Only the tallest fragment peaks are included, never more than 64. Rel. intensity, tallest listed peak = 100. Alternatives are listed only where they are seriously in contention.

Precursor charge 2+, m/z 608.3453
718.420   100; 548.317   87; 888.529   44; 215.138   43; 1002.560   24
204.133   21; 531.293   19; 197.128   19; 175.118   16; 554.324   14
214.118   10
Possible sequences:
#1 AAANGLGIPLYR - toss-up, 55%
#2 AAANGLGLPLYR - long shot, 35%
I/L variants: identical fragment masses.
Observed mass: 1214.676 Da
Explained peaks, assuming the first: 175.118 = y1+, 548.317 = y4+, 718.420 = y6+, 888.529 = y8+, 1002.560 = y9+, 214.118 = b3+, 531.293 = y4-NH3+

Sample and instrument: Digest: trypsin. Run on Q Exactive.